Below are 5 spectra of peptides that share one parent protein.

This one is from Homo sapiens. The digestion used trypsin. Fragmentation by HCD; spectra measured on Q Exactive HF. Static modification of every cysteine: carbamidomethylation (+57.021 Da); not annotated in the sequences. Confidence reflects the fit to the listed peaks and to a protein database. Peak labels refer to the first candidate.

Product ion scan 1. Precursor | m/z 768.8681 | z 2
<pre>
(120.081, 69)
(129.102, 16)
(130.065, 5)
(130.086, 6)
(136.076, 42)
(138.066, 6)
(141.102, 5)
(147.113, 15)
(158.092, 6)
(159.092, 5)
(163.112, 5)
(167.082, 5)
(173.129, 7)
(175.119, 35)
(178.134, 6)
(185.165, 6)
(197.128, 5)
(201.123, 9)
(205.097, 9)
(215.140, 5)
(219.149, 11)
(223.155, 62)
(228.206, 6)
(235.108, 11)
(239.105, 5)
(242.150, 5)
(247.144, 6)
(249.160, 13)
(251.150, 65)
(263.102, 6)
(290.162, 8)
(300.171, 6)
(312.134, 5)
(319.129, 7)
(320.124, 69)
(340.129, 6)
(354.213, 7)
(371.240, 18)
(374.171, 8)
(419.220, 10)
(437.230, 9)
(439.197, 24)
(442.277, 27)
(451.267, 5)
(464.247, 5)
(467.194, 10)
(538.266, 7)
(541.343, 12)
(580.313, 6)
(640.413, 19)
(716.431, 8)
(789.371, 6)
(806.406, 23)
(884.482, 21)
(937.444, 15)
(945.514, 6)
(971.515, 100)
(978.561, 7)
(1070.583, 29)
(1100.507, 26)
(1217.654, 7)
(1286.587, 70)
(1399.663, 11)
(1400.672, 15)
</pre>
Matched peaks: {"175.119": "y1", "451.267": "y3", "580.313": "y4", "806.406": "y6", "937.444": "y7", "1100.507": "y8", "1286.587": "y9", "1399.663": "y10", "251.150": "b2", "437.230": "b3", "158.092": "y1-NH3", "789.371": "y6-NH3", "419.220": "b3-H2O", "223.155": "a2", "136.076": "imm(Y)", "159.092": "imm(W)", "1400.672": "y10 isotope"}
Suggested sequence: HLWYMPEEYIR
Estimated confidence: firm
Further peaks fit a co-eluting peptide: FGDFVSDEVVAPVR/2 at m/z 768.89, with b2 205.097, b3 320.124, y3 371.240, y4 442.277, b4 467.194, y5 541.343, y6 640.413, y8 884.482, y9 971.515, y10 1070.583, y11 1217.654

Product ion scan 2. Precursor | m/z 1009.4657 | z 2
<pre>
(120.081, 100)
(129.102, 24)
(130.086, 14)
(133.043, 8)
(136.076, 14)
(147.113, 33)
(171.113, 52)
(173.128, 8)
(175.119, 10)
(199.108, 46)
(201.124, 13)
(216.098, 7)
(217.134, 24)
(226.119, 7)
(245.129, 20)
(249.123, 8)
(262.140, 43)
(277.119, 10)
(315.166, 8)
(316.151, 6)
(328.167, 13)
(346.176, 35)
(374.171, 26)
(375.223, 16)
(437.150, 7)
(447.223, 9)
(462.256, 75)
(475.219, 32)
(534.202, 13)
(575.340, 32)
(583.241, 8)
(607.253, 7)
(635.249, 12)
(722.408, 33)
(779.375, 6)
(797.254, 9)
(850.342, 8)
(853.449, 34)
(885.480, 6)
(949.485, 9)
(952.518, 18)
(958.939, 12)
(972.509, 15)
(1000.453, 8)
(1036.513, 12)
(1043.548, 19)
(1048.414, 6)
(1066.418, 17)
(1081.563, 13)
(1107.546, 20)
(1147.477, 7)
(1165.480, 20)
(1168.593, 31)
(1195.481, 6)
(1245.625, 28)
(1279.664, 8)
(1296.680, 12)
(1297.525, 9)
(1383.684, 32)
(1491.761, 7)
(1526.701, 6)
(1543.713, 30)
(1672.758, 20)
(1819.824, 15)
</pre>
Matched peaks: {"147.113": "y1", "262.140": "y2", "375.223": "y3", "462.256": "y4", "575.340": "y5", "722.408": "y6", "853.449": "y7", "952.518": "y8", "1081.563": "y9", "1168.593": "y10", "1383.684": "y12", "1543.713": "y13", "1672.758": "y14", "1819.824": "y15", "958.939": "y16^2+", "199.108": "b2", "346.176": "b3", "475.219": "b4", "635.249": "b5", "850.342": "b7", "1066.418": "b9", "1165.480": "b10", "129.102": "y1-H2O", "130.086": "y1-NH3", "328.167": "b3-H2O", "1048.414": "b9-H2O", "1147.477": "b10-H2O", "171.113": "a2", "447.223": "a4", "607.253": "a5", "1000.453": "p-H2O^2+", "173.128": "internal LS-CO", "201.124": "internal LS", "216.098": "internal SQ", "217.134": "internal PF-CO", "245.129": "internal PF", "249.123": "internal FE-CO", "277.119": "internal FE", "316.151": "internal SEV", "374.171": "internal PFE", "437.150": "internal FEC", "534.202": "internal PFEC", "120.081": "imm(F)", "133.043": "imm(C(cam))"}
Suggested sequence: TPFECSQSEVMFLSLDK
Estimated confidence: firm

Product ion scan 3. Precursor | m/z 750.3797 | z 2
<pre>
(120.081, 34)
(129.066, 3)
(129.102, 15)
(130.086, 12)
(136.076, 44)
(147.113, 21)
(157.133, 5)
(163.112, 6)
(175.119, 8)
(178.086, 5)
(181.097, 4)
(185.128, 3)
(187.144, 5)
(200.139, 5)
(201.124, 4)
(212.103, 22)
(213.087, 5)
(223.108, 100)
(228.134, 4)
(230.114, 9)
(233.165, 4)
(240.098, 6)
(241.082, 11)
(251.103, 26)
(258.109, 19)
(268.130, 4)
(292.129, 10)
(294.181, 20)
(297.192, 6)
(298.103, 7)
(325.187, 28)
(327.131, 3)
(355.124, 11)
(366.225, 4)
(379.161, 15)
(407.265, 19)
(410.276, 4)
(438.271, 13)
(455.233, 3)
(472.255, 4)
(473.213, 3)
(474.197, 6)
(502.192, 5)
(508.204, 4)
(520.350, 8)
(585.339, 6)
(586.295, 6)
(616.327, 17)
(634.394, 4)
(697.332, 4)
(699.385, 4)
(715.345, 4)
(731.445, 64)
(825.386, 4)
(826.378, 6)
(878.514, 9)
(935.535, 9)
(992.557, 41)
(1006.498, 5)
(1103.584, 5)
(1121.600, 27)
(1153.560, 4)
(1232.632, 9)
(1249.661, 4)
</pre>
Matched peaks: {"147.113": "y1", "294.181": "y2", "407.265": "y3", "520.350": "y4", "634.394": "y5", "731.445": "y6", "366.225": "y6^2+", "878.514": "y7", "935.535": "y8", "992.557": "y9", "1121.600": "y10", "1249.661": "y11", "251.103": "b2", "379.161": "b3", "508.204": "b4", "129.102": "y1-H2O", "130.086": "y1-NH3", "1103.584": "y10-H2O", "1232.632": "y11-NH3", "616.327": "y11-H2O^2+", "223.108": "a2", "200.139": "internal NI-CO", "212.103": "internal PN", "228.134": "internal NI", "230.114": "internal QE-CO", "240.098": "internal QE-H2O", "258.109": "internal QE", "292.129": "internal YQ", "325.187": "internal PNI", "438.271": "internal PNIL", "472.255": "internal FPNI", "585.339": "internal PNILF", "120.081": "imm(F)", "136.076": "imm(Y)"}
Suggested sequence: SYQEGGFPNILFK
Estimated confidence: firm

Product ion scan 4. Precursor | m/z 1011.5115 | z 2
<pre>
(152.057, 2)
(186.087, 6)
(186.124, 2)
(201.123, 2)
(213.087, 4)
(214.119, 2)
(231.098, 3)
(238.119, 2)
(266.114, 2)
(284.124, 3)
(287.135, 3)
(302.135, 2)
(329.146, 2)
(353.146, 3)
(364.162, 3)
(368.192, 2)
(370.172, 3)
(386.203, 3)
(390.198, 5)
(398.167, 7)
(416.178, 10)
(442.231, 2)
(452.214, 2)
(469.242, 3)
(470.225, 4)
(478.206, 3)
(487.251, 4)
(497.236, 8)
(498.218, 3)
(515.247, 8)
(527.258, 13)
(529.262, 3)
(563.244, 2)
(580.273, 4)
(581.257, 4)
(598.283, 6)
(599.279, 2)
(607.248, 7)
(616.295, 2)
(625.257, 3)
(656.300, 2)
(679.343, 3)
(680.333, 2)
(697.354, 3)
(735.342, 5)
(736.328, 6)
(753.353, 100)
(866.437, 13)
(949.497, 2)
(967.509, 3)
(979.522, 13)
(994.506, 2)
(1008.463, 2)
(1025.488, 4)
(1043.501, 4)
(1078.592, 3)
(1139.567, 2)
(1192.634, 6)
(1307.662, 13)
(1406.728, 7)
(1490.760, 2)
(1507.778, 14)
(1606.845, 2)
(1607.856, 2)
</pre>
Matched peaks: {"390.198": "y3", "527.258": "y4", "656.300": "y5", "753.353": "y6", "866.437": "y7", "979.522": "y8", "1078.592": "y9", "1192.634": "y10", "1307.662": "y11", "1406.728": "y12", "1507.778": "y13", "1606.845": "y14", "231.098": "b2", "302.135": "b3", "416.178": "b4", "515.247": "b5", "616.295": "b6", "1043.501": "b10", "735.342": "y6-H2O", "736.328": "y6-NH3", "1490.760": "y13-NH3", "213.087": "b2-H2O", "284.124": "b3-H2O", "398.167": "b4-H2O", "497.236": "b5-H2O", "498.218": "b5-NH3", "598.283": "b6-H2O", "697.354": "b7-H2O", "1025.488": "b10-H2O", "1139.567": "b11-NH3", "487.251": "a5", "186.087": "internal AN", "186.124": "internal NV-CO", "201.123": "internal VT", "214.119": "internal NV", "287.135": "internal TAN", "329.146": "internal VDN", "364.162": "internal PEH", "386.203": "internal TANV", "442.231": "internal DNVL", "478.206": "internal PEHN", "607.248": "internal PEHNE", "1607.856": "y14 isotope"}
Suggested sequence: ETANVTVDNVLIPEHNEK
Estimated confidence: firm

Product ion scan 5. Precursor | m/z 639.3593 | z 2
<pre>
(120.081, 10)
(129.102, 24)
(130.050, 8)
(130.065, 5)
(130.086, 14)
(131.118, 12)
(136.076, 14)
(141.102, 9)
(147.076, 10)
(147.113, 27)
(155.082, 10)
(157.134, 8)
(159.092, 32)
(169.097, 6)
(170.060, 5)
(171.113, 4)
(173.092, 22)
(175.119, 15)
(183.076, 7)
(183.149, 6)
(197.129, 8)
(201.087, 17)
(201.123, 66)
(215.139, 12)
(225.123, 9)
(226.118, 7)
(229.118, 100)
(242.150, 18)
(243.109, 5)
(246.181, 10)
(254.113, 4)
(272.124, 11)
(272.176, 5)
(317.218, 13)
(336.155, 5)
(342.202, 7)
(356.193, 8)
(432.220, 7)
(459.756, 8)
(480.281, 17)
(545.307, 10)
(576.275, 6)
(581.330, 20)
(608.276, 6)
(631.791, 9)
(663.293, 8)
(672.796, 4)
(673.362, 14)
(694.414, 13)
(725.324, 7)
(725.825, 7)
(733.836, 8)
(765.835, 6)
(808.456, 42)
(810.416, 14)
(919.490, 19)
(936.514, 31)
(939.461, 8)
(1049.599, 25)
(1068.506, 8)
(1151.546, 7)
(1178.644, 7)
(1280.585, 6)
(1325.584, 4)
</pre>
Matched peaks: {"147.113": "y1", "246.181": "y2", "317.218": "y3", "480.281": "y4", "581.330": "y5", "694.414": "y6", "808.456": "y7", "936.514": "y8", "1049.599": "y9", "1178.644": "y10", "229.118": "b2", "342.202": "b3", "129.102": "y1-H2O", "130.086": "y1-NH3", "919.490": "y8-NH3", "459.756": "y8-H2O^2+", "201.123": "a2", "171.113": "internal AV", "197.129": "internal LT-H2O", "215.139": "internal LT", "242.150": "internal IQ", "243.109": "internal QN", "336.155": "internal TYA", "356.193": "internal IQN", "136.076": "imm(Y)"}
Suggested sequence: VEIQNLTYAVK
Estimated confidence: firm
Further peaks fit a co-eluting peptide: EAALWEM[+15.9949]EEHQLQER/3 at m/z 638.96, with y1 175.119, b2 201.087, b3 272.124, y3 432.220, y4 545.307, y5 673.362, y7 939.461, y8 1068.506

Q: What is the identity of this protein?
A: Interleukin-1 receptor-associated kinase 3 (IRAK3, Q9Y616).

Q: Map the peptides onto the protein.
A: SYQEGGFPNILFK (115-127), ETANVTVDNVLIPEHNEK (128-145), VEIQNLTYAVK (182-192), HLWYMPEEYIR (337-347), TPFECSQSEVMFLSLDK (505-521).

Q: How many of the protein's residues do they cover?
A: Coverage 12% (70/596 residues).